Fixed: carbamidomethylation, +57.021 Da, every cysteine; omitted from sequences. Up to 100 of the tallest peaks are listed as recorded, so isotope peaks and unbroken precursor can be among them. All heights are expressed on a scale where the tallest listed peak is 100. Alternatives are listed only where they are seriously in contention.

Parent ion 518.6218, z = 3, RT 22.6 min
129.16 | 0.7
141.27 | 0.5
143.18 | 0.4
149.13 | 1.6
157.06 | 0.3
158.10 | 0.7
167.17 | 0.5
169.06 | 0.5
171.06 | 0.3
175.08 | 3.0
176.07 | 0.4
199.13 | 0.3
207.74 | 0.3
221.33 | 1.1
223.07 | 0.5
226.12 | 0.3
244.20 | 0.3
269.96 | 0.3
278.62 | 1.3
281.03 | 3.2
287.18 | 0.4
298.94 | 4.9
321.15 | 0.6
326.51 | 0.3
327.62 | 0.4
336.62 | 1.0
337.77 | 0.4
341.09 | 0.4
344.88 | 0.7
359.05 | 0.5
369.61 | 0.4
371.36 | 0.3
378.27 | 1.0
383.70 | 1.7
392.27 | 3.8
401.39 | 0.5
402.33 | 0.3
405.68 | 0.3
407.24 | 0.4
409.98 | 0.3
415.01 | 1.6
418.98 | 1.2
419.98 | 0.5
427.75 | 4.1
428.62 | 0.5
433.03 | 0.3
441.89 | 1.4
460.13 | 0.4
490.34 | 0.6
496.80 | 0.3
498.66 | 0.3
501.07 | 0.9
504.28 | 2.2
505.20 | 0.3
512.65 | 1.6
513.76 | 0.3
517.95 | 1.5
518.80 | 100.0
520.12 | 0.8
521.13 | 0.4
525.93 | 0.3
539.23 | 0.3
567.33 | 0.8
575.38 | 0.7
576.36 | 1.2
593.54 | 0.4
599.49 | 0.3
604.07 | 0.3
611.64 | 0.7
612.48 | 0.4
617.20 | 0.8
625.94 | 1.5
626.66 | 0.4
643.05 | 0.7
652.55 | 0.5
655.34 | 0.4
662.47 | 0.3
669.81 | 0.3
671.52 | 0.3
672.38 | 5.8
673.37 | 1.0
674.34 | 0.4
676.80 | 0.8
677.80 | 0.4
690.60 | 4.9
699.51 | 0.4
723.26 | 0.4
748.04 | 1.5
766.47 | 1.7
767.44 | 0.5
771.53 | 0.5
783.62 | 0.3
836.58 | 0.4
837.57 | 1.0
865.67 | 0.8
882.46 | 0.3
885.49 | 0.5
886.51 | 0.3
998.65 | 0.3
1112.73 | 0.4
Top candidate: RRENLNVPATVER
Est. probability: 99%
Close rivals: none in contention
Error: +0.1 ppm; Backbone bonds with an ion: 11 of 12; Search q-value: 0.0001; Source protein: Large ribosomal subunit protein uL2 (rplB, A9W4Q4); Species: Methylorubrum extorquens
Peak annotations: 129.16 [a1] | 158.10 [y1-NH3] | 175.08 [y1] | 278.62 [b4 2+] | 336.62 [y6 2+] | 392.27 [b6 2+] | 441.89 [b7 2+] | 490.34 [b8 2+] | 504.28 [y4] | 505.20 [y4 iso1] | 512.65 [precursor-H2O 3+] | 525.93 [b9 2+] | 539.23 [b4-NH3] | 567.33 [b10-H2O 2+] | 575.38 [y5] | 576.36 [b10 2+] | 625.94 [b11 2+] | 672.38 [y6] | 673.37 [y6 iso1] | 690.60 [b12 2+] | 699.51 [y12 2+] | 771.53 [y7] | 882.46 [b7] | 885.49 [y8] | 886.51 [y8 iso1] | 998.65 [y9] | 1112.73 [y10]

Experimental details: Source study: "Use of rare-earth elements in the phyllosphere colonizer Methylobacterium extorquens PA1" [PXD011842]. Sample source (organism): Methylorubrum extorquens PA1. Sample details: strain: PA1; material: bacterial cells. Digestion: trypsin. Measured on Orbitrap Fusion (HCD). MS2 resolution: low (0.5 m/z tolerance).